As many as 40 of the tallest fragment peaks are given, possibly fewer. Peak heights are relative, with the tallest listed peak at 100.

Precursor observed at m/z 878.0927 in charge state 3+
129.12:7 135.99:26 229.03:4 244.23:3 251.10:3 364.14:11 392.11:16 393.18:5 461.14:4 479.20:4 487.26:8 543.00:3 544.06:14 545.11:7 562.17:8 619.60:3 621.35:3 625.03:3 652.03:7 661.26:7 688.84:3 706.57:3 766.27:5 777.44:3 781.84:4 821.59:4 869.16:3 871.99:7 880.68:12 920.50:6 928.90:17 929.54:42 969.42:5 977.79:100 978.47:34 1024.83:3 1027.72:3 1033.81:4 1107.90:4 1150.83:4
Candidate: [+42.0106]-ADYSTVPPPNSGAGVNDAFKDALQR
Reliability: 90%
Molecular formula: C114H174N32O40 | Theoretical neutral mass: 2631.2565 Da | From protein: Far upstream element-binding protein 1 (fubp1.L, Q6IRB9) | Organism: Xenopus laevis | Observed mass: 2631.256 Da
Assigned peaks:
imm Y 135.99
b2 229.03
y4 2+ 244.23
a3 364.14
b3 392.11
b3 13C 393.18
b4-H2O 461.14
b4 479.20
y4 487.26
b5-H2O 562.17
b6-H2O 661.26
y17 2+ 880.68
y18 2+ 928.90
y19 2+ 977.79

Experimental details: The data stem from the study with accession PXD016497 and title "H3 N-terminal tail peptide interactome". Biological source: Xenopus laevis. The study asks why the histone variant H3.3, and in particular its serine 31, is required for Xenopus gastrulation. Biotinylated H3.3 N-terminal tail peptides (wild type, S31A, phospho-mimic S31D) were used as baits in pull-downs from interphase or mitotic Xenopus egg extracts to identify proteins attracted or repelled by the S31 change. The sample: material: egg extract; extract: biotinylated H3.3 N-terminal tail peptide pull-down, streptavidin beads. The proteins had been digested by trypsin. These are HCD spectra acquired on Orbitrap Fusion. Fragment tolerance: 0.5 m/z.